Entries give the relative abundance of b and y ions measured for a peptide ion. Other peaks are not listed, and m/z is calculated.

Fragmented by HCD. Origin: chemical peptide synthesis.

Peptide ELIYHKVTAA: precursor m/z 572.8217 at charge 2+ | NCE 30
161.092	24.00 y2
243.134	100.00 b2
262.140	13.00 y3
313.685	13.00 y6++
356.218	24.00 b3
361.208	2.00 y4
395.216	31.01 y7++
451.758	45.00 y8++
489.303	32.01 y5
492.779	6.00 b8++
508.300	14.00 y9++
519.281	18.99 b4
528.298	32.01 b9++
626.362	58.01 y6
656.340	6.00 b5
784.435	12.00 b6
789.425	58.01 y7
902.509	30.00 y8
984.551	4.00 b8

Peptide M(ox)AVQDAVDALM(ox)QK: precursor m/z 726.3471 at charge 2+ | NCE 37
147.113	6.00 y1
219.080	93.02 b2
275.171	15.00 y2
318.148	100.00 b3
422.207	39.99 y3
446.207	3.00 b4
535.291	13.00 y4
561.234	3.00 b5
606.328	20.00 y5
617.311	1.00 y11++
632.271	2.00 b6
721.355	17.00 y6
820.423	7.00 y7
891.460	7.00 y8
1006.487	9.00 y9
1134.546	4.00 y10
1233.614	2.00 y11

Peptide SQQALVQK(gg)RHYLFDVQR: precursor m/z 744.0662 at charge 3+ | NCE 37
175.119	64.99 y1
216.098	79.98 b2
303.178	10.00 y2
344.156	28.00 b3
402.246	100.00 y3
415.194	20.00 b4
517.273	15.00 y4
617.328	9.00 y9++
664.341	18.99 y5
738.397	18.99 y10++
777.425	27.00 y6
802.426	45.00 y11++
851.960	64.01 y12++
857.463	9.00 b13++
908.502	72.02 y13++
940.489	34.01 y7
944.021	95.02 y14++
1008.050	93.99 y15++
1077.548	38.99 y8